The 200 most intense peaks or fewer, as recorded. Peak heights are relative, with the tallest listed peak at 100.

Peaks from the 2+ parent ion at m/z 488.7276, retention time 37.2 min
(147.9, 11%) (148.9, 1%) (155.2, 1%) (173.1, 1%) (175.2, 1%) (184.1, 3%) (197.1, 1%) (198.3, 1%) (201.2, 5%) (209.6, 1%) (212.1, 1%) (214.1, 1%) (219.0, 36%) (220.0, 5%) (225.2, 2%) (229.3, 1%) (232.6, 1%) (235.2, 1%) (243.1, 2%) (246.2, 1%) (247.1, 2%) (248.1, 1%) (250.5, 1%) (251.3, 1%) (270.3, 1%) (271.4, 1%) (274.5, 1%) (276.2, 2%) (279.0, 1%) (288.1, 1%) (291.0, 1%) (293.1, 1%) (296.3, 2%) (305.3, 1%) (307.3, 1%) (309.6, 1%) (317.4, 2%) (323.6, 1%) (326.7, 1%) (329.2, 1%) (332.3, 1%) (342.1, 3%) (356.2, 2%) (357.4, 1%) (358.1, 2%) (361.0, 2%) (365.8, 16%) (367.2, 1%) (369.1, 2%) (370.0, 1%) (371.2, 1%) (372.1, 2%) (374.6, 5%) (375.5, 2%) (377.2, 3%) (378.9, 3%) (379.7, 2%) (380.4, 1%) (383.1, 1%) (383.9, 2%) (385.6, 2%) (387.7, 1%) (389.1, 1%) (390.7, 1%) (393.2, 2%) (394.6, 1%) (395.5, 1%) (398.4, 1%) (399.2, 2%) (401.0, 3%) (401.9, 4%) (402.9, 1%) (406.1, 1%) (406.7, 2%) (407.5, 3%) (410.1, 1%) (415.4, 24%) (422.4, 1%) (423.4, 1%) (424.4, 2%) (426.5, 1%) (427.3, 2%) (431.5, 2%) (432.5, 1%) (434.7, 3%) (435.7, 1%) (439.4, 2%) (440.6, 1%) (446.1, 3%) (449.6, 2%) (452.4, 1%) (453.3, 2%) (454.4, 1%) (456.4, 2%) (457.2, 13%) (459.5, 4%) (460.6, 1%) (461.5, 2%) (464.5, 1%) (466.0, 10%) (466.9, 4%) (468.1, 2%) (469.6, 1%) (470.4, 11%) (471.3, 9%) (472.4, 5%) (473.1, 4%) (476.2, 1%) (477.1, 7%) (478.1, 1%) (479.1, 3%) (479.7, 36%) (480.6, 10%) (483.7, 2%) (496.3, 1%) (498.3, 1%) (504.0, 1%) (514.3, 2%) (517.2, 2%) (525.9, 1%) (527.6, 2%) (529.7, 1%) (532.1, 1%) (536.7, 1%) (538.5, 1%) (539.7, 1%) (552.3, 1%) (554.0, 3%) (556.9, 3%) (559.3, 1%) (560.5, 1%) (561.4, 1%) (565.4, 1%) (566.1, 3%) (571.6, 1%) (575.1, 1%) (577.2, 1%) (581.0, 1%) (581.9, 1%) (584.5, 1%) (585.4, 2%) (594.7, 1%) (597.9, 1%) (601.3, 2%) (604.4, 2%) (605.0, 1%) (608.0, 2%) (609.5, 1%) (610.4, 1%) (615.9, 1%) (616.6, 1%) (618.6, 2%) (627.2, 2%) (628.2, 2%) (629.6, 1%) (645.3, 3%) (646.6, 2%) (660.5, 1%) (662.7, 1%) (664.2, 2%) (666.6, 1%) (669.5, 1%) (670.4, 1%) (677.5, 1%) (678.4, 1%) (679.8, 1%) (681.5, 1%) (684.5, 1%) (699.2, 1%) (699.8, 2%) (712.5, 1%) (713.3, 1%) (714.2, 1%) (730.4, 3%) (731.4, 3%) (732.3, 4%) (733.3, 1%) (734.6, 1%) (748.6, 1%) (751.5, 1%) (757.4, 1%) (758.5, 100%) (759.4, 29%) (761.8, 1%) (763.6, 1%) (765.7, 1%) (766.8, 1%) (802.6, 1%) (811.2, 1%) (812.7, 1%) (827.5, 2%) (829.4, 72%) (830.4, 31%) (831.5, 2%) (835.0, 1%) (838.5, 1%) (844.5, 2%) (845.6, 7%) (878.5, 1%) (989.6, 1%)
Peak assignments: [(147.9, "y1"), (201.2, "y2-H2O"), (219.0, "y2 or a2"), (365.8, "y6++"), (415.4, "y7++ or b7++"), (479.1, "y4"), (479.7, "parent-H2O++"), (627.2, "b5-H2O"), (645.3, "b5"), (758.5, "b6"), (759.4, "b6 isotope"), (829.4, "y7"), (830.4, "y7 isotope")]
Candidate: M(ox)VNHFIAE
Match probability: 0.95
Other candidates: none in contention
Molecular formula: C43H65N11O13S
Calculated mass: 975.4484 Da
Backbone bonds with an ion: 6 of 7
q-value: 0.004
Protein: Heat shock cognate 71 kDa protein (HSPA8, P11142)
Protein positions: 237-244
Stretches of unproven order: N3-H4

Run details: In terms of species, the sample is from Homo sapiens. Protein digestion was performed with trypsin. Instrument used: LTQ Orbitrap Velos. Fragmentation used: CID. Fragment tolerance: 0.5 m/z.